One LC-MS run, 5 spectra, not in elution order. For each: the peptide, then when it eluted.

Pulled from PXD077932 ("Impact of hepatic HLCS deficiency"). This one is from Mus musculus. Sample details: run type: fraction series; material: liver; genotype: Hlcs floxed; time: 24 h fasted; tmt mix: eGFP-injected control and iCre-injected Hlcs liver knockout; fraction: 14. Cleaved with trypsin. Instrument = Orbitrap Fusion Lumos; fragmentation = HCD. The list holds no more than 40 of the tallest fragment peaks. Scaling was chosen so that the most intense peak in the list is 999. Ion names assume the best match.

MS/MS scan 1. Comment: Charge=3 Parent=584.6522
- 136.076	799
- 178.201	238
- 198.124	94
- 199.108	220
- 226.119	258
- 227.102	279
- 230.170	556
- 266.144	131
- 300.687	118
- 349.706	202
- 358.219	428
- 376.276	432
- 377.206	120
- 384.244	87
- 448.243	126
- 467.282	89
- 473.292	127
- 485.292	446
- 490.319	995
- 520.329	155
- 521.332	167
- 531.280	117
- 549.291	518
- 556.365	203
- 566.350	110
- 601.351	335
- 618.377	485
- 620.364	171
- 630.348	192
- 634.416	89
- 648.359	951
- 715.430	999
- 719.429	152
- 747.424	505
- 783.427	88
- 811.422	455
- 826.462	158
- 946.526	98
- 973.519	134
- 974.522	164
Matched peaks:
y1 +K(tmt)	376.276
y2 +N	490.319
y3 +Q	618.377
y4 +P	715.430
y4(2+)	358.219
b1 +(tmt)-M(ox)	377.206
b2 +A	448.243
b3 +T	549.291
b4 +V	648.359
b5 +Y	811.422
y2-NH3	473.292
y3-NH3	601.351
y4-NH3(2+)	349.706
y5-H2O	826.462
b2-CH4SO	384.244
b3-CH4SO	485.292
b3-H2O	531.280
b4-H2O	630.348
b5-CH4SO	747.424
b7-CH4SO	973.519
a4	620.364
a5	783.427
int PQ-CO	198.124
int PE-CO	199.108
int PQ	226.119
int PE	227.102
Y immonium	136.076
tag ion	230.170
b7-CH4SO iso1	974.522
Candidate: (tmt)-M(ox)ATVYPEPQNK(tmt) - 0.99
tR = 38.1 min

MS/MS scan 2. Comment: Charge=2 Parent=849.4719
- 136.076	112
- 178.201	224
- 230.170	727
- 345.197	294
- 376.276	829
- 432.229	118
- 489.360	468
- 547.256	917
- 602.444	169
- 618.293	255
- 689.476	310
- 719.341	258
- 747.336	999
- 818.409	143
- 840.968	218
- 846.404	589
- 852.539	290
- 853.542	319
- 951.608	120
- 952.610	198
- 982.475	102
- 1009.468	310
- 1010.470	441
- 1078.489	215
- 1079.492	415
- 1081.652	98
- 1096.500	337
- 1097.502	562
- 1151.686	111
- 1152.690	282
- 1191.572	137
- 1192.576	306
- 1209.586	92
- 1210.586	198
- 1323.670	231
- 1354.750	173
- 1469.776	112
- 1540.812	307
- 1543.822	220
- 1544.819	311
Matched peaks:
y1 +K(tmt)	376.276
y2 +I	489.360
y3 +I	602.444
y4 +S	689.476
y5 +Y	852.539
y6 +V	951.608
y8 +AE	1151.686
b1 +(tmt)-D	345.197
b2 +S	432.229
b3 +D	547.256
b4 +A	618.293
b5 +E	747.336
b6 +V	846.404
b7 +Y	1009.468
b8 +S	1096.500
b9 +I	1209.586
b8-H2O	1078.489
b9-H2O	1191.572
a5	719.341
a6	818.409
Y immonium	136.076
tag ion	230.170
Candidate: (tmt)-DSDAEVYSIIK(tmt) - 0.99
tR = 60.7 min

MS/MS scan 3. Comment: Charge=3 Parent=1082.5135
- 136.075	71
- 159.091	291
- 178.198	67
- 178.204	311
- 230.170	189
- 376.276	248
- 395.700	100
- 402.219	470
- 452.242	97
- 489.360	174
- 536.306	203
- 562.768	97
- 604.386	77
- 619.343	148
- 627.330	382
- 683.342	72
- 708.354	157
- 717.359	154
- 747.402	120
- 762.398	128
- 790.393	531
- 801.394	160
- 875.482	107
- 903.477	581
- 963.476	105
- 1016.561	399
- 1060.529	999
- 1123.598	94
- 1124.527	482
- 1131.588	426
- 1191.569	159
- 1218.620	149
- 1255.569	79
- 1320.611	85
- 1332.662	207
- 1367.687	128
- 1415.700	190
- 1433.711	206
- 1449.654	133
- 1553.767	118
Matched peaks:
y1 +K(tmt)	376.276
y2 +C(cam)	536.306
y3 +M(ox)	683.342
y7	1124.527
y7(2+)	562.768
y8 +M	1255.569
b2 +(tmt)-GD	402.219
b4 +PQ	627.330
b5 +Y	790.393
b6 +L	903.477
b7 +L	1016.561
b8 +D	1131.588
b9 +S	1218.620
b10 +N	1332.662
b11 +T	1433.711
y3-CH4SO	619.343
y4-CH4SO	747.402
y6-CH4SO	963.476
y7-CH4SO	1060.529
y8-CH4SO	1191.569
y9-CH4SO	1320.611
y10-CH4SO	1449.654
b11-H2O	1415.700
a5	762.398
a6	875.482
Y immonium	136.075
W immonium	159.091
tag ion	230.170
Candidate: (tmt)-GDPQYLLDSNTWIEEMPSEQM(ox)C(cam)K(tmt) - 0.99
tR = 69.9 min

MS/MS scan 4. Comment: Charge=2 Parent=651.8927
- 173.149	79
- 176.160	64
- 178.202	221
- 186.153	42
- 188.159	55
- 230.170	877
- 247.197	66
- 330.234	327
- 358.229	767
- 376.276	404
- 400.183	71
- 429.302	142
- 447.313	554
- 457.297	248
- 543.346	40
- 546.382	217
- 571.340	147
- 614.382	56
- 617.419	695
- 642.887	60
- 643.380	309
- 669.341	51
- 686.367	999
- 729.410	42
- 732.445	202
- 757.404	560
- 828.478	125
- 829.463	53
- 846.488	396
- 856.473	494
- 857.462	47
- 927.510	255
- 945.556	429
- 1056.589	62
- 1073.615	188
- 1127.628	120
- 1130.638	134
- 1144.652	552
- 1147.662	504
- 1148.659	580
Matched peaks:
y1 +K(tmt)	376.276
y2 +A	447.313
y3 +V	546.382
y4 +A	617.419
y5 +D	732.445
y6 +N	846.488
y7 +V	945.556
b1 +(tmt)-Q	358.229
b2 +V	457.297
b3 +N	571.340
b4 +D	686.367
b5 +A	757.404
b6 +V	856.473
b7 +A	927.510
y6-H2O	828.478
y6-NH3	829.463
b4-NH3	669.341
a1	330.234
a2	429.302
a3	543.346
a5	729.410
precursor-H2O(2+)	642.887
precursor-NH3(2+)	643.380
int VNDA	400.183
tag ion	230.170
Candidate: (tmt)-QVNDAVAK(tmt) - 0.99
tR = 31.8 min

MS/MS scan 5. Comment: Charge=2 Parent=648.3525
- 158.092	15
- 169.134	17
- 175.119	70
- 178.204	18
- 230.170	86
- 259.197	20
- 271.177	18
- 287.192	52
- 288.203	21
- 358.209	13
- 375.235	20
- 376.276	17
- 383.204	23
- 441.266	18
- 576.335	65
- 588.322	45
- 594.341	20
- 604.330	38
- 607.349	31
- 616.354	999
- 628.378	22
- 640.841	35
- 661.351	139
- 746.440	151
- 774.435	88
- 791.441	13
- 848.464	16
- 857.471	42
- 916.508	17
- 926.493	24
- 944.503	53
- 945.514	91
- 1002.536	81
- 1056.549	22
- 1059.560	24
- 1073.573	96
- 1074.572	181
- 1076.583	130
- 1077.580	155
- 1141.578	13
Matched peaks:
y1 +R	175.119
y2 +I	288.203
y3 +S	375.235
b1 +(tmt)-G	287.192
b3 +PG	441.266
b4 +Y	604.330
b5 +G	661.351
b6 +I	774.435
y1-NH3	158.092
y2-NH3	271.177
y3-NH3	358.209
y6-CH4SO	628.378
y7-CH4SO	791.441
y8-CH4SO	848.464
y9-CH4SO	945.514
b7-CH4SO	857.471
b8-CH4SO	944.503
a1	259.197
a4	576.335
a6	746.440
precursor-CH4SO(2+)	616.354
tag ion	230.170
Candidate: (tmt)-GPGYGIM(ox)SIR - 0.99
tR = 44.0 min